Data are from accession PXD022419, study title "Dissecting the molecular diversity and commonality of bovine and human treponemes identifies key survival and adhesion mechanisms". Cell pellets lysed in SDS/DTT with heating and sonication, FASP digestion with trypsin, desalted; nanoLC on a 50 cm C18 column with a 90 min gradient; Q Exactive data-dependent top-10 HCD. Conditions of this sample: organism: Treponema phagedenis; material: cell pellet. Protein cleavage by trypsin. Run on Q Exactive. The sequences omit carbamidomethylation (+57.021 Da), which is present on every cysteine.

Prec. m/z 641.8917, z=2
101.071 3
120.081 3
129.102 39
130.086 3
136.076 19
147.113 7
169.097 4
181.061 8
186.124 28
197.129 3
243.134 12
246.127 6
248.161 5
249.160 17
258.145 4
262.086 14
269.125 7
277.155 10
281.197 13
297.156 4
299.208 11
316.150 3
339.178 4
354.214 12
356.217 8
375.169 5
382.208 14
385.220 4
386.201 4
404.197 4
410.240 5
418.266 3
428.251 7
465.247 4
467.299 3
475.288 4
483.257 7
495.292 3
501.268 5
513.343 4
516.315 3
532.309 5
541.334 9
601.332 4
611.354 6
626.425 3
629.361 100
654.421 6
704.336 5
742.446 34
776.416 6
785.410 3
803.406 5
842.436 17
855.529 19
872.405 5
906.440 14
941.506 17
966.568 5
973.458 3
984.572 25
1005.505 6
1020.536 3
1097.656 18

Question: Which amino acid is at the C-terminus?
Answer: Lysine, symbol K.

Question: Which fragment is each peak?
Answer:
129.10	y1-H2O
130.09	y1-NH3
147.11	y1
169.10	b2-NH3
186.12	b2
243.13	int IE
248.16	y2
258.15	y6-NH3++
269.13	int PGGG
281.20	b3-H2O
299.21	b3
356.22	int IEI
382.21	int PGGGI
410.24	b4-H2O
418.27	y4
428.25	b4
475.29	y5
483.26	int PGGGIT
513.34	a5
532.31	y6
541.33	b5
611.35	y7-H2O
626.43	a6
629.36	y7
654.42	b6
742.45	y8
855.53	y9
966.57	y10-H2O
984.57	y10
1097.66	y11

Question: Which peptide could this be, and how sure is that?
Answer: GKIEILPGGGITK, 99%

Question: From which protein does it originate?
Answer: PF03932 family protein CutC (cutC, A0A0B7GXN4, Treponema phagedenis), residues 172 to 184.

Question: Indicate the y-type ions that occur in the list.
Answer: y1, y2, y4, y5, y6, y7, y8, y9, y10 and y11.

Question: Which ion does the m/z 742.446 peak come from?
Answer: The ion y8 gives the peak at m/z 742.446; it corresponds to the last 8 residues (LPGGGITK), charge 1+.